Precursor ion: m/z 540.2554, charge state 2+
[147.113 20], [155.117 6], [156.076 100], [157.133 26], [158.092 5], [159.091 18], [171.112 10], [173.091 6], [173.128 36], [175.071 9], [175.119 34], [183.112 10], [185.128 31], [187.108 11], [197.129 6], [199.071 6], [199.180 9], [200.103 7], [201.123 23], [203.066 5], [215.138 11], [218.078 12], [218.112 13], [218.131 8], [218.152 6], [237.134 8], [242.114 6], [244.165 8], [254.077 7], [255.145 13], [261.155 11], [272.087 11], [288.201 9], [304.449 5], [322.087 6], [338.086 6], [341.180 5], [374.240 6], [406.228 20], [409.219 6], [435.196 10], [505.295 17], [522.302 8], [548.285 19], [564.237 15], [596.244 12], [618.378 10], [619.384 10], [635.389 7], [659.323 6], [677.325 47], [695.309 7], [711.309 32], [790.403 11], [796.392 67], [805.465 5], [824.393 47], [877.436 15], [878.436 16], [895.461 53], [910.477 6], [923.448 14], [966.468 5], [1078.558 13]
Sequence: DSSIEMELR
Posterior probability: 99%
Mods: none; Theoretical neutral mass: 1078.4965 Da; Matched intensity: 18%; Bonds covered: 6 of 8; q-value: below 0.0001; Protein: MAX gene-associated protein (MGA, Q8IWI9); Protein positions: 2785-2793; Taxon: Homo sapiens; Precursor neutral mass: 1078.496 Da; Order not shown by the fragments: D1-S2, M6-E7
Peak annotations:
[147.113 20] <?>, [155.117 6] <?>, [156.076 100] <?>, [157.133 26] <?>, [158.092 5] <y1-NH3>, [159.091 18] <?>, [171.112 10] <?>, [173.091 6] <?>, [173.128 36] <?>, [175.071 9] <a2>, [175.119 34] <y1>, [183.112 10] <?>, [185.128 31] <?>, [187.108 11] <?>, [197.129 6] <?>, [199.071 6] <?>, [199.180 9] <?>, [200.103 7] <?>, [201.123 23] <?>, [203.066 5] <b2>, [215.138 11] <?>, [218.078 12] <?>, [218.112 13] <?>, [218.131 8] <?>, [218.152 6] <?>, [237.134 8] <?>, [242.114 6] <?>, [244.165 8] <?>, [254.077 7] <?>, [255.145 13] <?>, [261.155 11] <?>, [272.087 11] <b3-H2O>, [288.201 9] <y2>, [304.449 5] <?>, [322.087 6] <?>, [338.086 6] <?>, [341.180 5] <?>, [374.240 6] <?>, [406.228 20] <?>, [409.219 6] <?>, [435.196 10] <?>, [505.295 17] <?>, [522.302 8] <?>, [548.285 19] <y4>, [564.237 15] <?>, [596.244 12] <?>, [618.378 10] <?>, [619.384 10] <?>, [635.389 7] <?>, [659.323 6] <y5-H2O>, [677.325 47] <y5>, [695.309 7] <?>, [711.309 32] <?>, [790.403 11] <y6>, [796.392 67] <?>, [805.465 5] <?>, [824.393 47] <?>, [877.436 15] <y7>, [878.436 16] <y7 isotope>, [895.461 53] <?>, [910.477 6] <?>, [923.448 14] <?>, [966.468 5] <?>, [1078.558 13] <?>

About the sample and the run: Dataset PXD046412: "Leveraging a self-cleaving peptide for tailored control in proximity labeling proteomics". The sample analysed here came from Homo sapiens. Sample details: material: cells; extract: streptavidin pull-down of biotinylated proteins. The digestion used trypsin. Spectrometer: Q Exactive HF. Where isotope peaks gave a fragment's charge, it was converted to its singly charged m/z.